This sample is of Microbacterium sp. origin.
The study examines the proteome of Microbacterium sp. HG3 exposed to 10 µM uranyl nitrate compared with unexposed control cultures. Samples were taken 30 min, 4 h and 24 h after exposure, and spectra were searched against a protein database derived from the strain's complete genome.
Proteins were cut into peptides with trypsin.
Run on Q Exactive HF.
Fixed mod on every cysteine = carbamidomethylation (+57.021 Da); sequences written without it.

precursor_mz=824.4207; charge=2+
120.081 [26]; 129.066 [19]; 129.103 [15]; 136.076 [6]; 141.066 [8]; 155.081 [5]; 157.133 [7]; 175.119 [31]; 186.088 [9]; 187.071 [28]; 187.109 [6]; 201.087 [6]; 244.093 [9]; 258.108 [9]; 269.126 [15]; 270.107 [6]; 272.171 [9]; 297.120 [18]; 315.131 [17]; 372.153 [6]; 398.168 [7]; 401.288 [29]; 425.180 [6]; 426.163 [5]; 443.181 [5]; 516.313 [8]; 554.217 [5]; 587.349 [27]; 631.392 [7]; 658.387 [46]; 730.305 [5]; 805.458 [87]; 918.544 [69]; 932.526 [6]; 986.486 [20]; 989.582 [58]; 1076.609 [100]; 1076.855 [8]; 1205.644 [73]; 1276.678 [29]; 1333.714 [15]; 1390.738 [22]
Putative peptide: AGEGGAESALFAADLLR
Chance of being right: 99%
Modified residues: none | Formula: C71H114N20O25 | Calculated mass: 1646.8264 Da | Mass error: +0.3 ppm | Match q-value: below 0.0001 | Protein: Peptide chain release factor 1 (prfA, A0ACD4B258) | Location: 110-126 | Measured neutral mass: 1646.827 Da
Interpreted peaks: 120.081 immonium F, 129.066 b2, 175.119 y1, 186.088 internal-GGA, 187.071 internal-GE, 201.087 internal-AE, 244.093 internal-GEG, 258.108 b3, 297.120 b4-H2O, 315.131 b4, 372.153 b5, 401.288 y3, 425.180 b6-H2O, 443.181 b6, 516.313 y4, 554.217 b7-H2O, 587.349 y5, 658.387 y6, 730.305 b9, 805.458 y7, 918.544 y8, 989.582 y9, 1076.609 y10, 1205.644 y11, 1276.678 y12, 1333.714 y13, 1390.738 y14